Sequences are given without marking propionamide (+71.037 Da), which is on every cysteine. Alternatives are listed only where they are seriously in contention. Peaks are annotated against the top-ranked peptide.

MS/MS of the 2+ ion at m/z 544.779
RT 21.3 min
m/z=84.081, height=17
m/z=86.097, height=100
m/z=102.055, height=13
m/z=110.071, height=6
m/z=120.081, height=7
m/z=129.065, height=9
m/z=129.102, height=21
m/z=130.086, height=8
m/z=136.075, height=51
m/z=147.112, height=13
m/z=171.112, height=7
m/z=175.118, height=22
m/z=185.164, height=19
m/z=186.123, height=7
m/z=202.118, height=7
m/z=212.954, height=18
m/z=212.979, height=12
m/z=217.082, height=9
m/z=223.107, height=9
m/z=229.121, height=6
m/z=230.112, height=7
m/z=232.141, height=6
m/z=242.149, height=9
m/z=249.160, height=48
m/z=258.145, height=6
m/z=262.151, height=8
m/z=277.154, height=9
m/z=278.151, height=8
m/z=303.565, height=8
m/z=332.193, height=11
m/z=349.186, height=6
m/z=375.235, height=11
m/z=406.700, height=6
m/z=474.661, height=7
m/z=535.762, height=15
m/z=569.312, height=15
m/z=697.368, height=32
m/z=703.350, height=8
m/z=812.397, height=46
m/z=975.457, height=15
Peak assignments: 86.097: Imm-L/I; 110.071: Imm-H; 129.065: int(GA); 136.075: Imm-Y; 171.112: int(GI); 175.118: y1; 242.149: int(AGI); 249.160: a2; 262.151: y2; 277.154: b2; 349.186: y7(2+); 406.700: y8(2+); 535.762: precursor-H2O(2+); 569.312: y5; 697.368: y7; 812.397: y8; 975.457: y9
Sequence: IYDGAGIHSR (confidence 99%)
Mods: none; Calculated monoisotopic mass: 1087.5411 Da; Backbone bonds with an ion: 6 of 9; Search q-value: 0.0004; Taxon: Bos taurus; Residues the ladder does not order: G4-A5, G6-H8

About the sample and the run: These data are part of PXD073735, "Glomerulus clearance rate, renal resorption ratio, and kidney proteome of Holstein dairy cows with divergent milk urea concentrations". The analysed material came from Bos taurus. Sample conditions: strain: German Holstein; material: kidney cortex and medulla; medium: total mixed ration, 15% crude protein. Protease: trypsin. The experiment used Q Exactive HF as its mass spectrometer.